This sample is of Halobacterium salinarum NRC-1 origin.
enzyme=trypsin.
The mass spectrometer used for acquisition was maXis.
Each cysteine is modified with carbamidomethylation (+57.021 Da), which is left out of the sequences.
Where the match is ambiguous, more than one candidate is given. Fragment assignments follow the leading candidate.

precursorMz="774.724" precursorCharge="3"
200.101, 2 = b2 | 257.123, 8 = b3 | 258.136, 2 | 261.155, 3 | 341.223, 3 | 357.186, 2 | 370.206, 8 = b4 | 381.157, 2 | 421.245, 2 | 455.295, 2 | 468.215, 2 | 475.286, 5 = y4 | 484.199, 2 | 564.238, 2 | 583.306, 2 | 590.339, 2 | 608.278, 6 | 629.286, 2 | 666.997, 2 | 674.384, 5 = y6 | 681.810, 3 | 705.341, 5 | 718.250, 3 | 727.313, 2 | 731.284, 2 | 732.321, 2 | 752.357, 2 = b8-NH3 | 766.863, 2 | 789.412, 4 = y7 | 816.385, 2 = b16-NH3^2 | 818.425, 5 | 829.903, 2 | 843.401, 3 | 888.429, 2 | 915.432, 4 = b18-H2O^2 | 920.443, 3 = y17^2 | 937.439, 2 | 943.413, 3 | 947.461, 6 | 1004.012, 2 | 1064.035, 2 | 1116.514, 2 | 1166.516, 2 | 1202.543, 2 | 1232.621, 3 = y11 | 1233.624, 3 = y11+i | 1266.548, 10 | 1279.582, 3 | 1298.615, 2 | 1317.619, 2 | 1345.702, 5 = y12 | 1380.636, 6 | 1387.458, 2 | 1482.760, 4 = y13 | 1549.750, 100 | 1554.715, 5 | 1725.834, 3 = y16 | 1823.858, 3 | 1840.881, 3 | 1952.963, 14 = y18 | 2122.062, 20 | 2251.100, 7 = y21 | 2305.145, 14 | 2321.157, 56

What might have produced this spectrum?
AQGLINGDAHITDNLDAQSIQK - firm
Probable co-eluting peptide: AVLGDM[+15.9949]ELDDTLNK, 2+, precursor 775.37. Ions: y2 261.155, y6 705.341, b7 732.321, y7 818.425, y8 947.461, y11 1266.548